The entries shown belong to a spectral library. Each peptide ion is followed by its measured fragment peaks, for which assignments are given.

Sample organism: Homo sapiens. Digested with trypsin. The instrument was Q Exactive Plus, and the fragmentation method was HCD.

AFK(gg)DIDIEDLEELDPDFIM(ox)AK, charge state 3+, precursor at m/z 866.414
187.145|11,191.118|19 <a2>,201.124|38 <y2-NH3>,213.087|14 <int(DP)>,215.139|12 <int(IE-CO)>,229.119|18 <int(DI)>,243.134|14 <int(IE)>,259.093|16 <int(EE)>,301.188|10 <y3-CH4SO>,340.151|10 <int(DIE-H2O)>
358.164|20 <int(DIE)>,360.156|11 <int(PDF)>,365.186|28 <y3>,371.124|12,399.117|21,401.114|13,419.213|25 <y7++>,461.253|18 <b3>,471.257|12 <int(K(gg)DI)>,478.271|10 <y4>
557.318|10,576.278|10 <b4>,586.277|12,625.341|17 <y5>,689.364|19 <b5>,740.369|12 <y6>,773.420|43 <y7-CH4SO>,804.391|20 <b6>,837.419|100 <y7>,888.446|21 <y8-CH4SO>
917.471|21 <b7>,943.439|11,952.446|43 <y8>,1046.519|11 <b8>,1065.531|16 <y9>,1161.543|34 <b9>,1194.570|12 <y10>,1332.624|12,1333.627|16,1532.638|12
Assignment confidence: very high

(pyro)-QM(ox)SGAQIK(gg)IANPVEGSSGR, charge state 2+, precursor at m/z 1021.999
165.076|100,192.036|14,251.566|9,252.064|13,285.134|13,304.024|15,308.034|6,338.045|34,340.060|7,344.156|7 <int(SGAQ)>
356.055|27,382.056|8,385.119|9 <b4-H2O>,398.067|14,403.129|29 <b4>,410.166|7 <b5-CH4SO>,424.082|35,427.266|7 <int(K(gg)IA)>,446.171|8 <a5>,458.103|10
463.227|27 <y5>,474.166|44 <b5>,491.194|11,502.114|22,538.226|6 <b6-CH4SO>,592.267|20 <y6>,602.223|30 <b6>,622.171|77,715.310|28 <b7>,788.391|73 <y8>
902.436|36 <y9>,957.448|8 <b8>,964.986|6,973.472|74 <y10>,990.501|7,1003.454|9,1086.554|55 <y11>,1328.695|60 <y12>,1441.786|22 <y13>,1569.812|7
Assignment confidence: very high